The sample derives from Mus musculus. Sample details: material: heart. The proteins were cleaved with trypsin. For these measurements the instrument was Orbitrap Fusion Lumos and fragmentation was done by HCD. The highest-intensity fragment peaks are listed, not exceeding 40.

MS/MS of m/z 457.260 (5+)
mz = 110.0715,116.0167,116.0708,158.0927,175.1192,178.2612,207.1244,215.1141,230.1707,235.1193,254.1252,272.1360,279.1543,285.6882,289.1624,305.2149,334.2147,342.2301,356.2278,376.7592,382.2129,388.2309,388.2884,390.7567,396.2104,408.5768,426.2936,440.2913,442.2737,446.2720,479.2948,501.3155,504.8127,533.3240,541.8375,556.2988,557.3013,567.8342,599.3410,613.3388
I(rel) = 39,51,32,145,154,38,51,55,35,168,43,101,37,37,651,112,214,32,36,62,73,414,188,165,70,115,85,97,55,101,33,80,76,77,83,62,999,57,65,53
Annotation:
imm(H)	110.0715
y(1)-NH3	158.0927
y(1)	175.1192
int PH-CO	207.1244
y(2)-NH3	215.1141
int PH	235.1193
y(3)-NH3	272.1360
b(2)++	279.1543
y(3)	289.1624
intact tag	305.2149
y(4)	388.2309
b(4)++	396.2104
b(5)+++	408.5768
b(1)	442.2737
b(6)+++	446.2720
b(7)+++	479.2948
y(5)	501.3155
b(2)	557.3013
ID: (tmtpro)-HDPHK(tmtpro)LVEGC(cam)LVGGR (0.99)
Monoisotopic mass: 2281.2611 Da
Matched intensity: 67%
Bonds covered: 10 of 14
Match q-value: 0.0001
Organism: Mus musculus
Neutral mass: 2281.264 Da